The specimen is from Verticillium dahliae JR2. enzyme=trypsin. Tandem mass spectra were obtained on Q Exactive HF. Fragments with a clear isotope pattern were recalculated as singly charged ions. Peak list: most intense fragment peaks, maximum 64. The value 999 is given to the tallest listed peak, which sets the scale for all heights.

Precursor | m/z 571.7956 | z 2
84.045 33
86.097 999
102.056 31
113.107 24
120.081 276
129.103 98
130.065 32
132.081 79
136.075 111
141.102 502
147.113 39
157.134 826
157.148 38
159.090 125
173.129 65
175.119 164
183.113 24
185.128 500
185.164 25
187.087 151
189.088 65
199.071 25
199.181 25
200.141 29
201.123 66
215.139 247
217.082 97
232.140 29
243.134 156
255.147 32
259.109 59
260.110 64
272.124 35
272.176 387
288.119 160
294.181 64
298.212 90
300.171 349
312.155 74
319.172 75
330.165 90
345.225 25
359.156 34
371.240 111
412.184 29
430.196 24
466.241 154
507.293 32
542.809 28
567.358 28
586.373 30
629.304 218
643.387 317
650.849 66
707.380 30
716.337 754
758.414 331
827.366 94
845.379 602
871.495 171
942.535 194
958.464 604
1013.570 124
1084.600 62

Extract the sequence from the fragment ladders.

A neutral mass of 1141.577 Da follows from the precursor at m/z 571.7956 with charge 2+.

y ladder (C-terminus first), start = water + proton (19.018):
y1 175.119: +156.101 = R
y2 232.140: +57.021 = G
y3 319.172: +87.032 = S
y4 466.241: +147.069 = F
y5 629.304: +163.063 = Y
y6 716.337: +87.033 = S
y7 845.379: +129.042 = E
y8 958.464: +113.085 = L/I
Step from the last y ion to MH+: 184.12 = a gap that could be A + L/I

b series read N-terminus first; origin at a proton (1.007):
b2 185.128: +184.121 = a gap that could be A + L/I
b3 298.212: +113.084 = L/I

Sequence with mass gaps: [184.121]LESYFSGR. L stands for leucine or isoleucine, which have the same mass.

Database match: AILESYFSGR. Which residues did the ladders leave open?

- AI: calculated 184.121, observed 184.121
The peptide's calculated mass is 1141.577 Da.

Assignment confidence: firm, 99%
Labelled peaks:
- y1, 175.119
- y2, 232.140
- y3, 319.172
- y4, 466.241
- y5, 629.304
- y6, 716.337
- y7, 845.379
- y8, 958.464
- b2, 185.128
- b3, 298.212
- y7-H2O, 827.366
- a2, 157.134
- internal ES-CO, 189.088
- internal ES-H2O, 199.071
- internal LE-CO, 215.139
- internal ES, 217.082
- internal LE, 243.134
- internal LES-H2O, 312.155
- internal LES, 330.165
- immonium E-H2O, 84.045
- immonium L/I, 86.097
- immonium E, 102.056
- immonium F, 120.081
- immonium Y, 136.075